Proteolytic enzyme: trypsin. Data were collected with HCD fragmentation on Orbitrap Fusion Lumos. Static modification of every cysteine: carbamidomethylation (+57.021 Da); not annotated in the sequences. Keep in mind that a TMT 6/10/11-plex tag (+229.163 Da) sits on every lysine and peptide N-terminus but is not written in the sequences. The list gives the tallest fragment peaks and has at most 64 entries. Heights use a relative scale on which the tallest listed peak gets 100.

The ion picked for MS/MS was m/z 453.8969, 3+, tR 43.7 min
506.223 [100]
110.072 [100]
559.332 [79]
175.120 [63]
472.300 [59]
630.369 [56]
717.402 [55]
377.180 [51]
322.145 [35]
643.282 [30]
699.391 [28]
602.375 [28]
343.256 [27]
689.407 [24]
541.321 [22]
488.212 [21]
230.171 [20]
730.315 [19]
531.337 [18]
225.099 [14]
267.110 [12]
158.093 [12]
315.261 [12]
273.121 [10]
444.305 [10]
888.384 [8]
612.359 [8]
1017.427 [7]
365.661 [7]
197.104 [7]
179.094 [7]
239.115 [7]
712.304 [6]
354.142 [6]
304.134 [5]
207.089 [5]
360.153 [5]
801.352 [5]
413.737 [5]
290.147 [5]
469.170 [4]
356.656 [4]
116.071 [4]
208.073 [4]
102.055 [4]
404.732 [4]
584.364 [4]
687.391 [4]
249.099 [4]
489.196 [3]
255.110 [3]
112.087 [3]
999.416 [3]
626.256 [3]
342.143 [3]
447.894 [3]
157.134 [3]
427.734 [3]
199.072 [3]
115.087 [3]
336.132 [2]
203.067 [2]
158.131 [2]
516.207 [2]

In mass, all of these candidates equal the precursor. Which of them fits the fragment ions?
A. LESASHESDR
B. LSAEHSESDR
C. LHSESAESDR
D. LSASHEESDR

It's A: LESASHESDR.

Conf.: very strong, 99%
Ion assignments:
102.055  imm. E
110.072  imm. H
112.087  imm. R-NH3
158.093  y(1)-NH3
175.120  y(1)
197.104  internal SH-CO
203.067  internal SD
207.089  internal SH-H2O
225.099  internal SH
230.171  whole tag
239.115  internal HE-CO
249.099  internal HE-H2O
267.110  internal HE
273.121  y(2)-NH3
290.147  y(2)
315.261  a(1)
322.145  y(5)++
336.132  internal SHE-H2O
343.256  b(1)
354.142  internal SHE
356.656  y(6)-H2O++
360.153  y(3)-NH3
365.661  y(6)++
377.180  y(3)
427.734  b(6)++
444.305  a(2)
447.894  precursor-H2O+++
469.170  internal HESD
472.300  b(2)
488.212  y(4)-H2O
489.196  y(4)-NH3
506.223  y(4)
531.337  a(3)
541.321  b(3)-H2O
559.332  b(3)
602.375  a(4)
612.359  b(4)-H2O
626.256  y(5)-NH3
630.369  b(4)
643.282  y(5)
689.407  a(5)
699.391  b(5)-H2O
712.304  y(6)-H2O
717.402  b(5)
730.315  y(6)
801.352  y(7)
888.384  y(8)
999.416  y(9)-H2O
1017.427  y(9)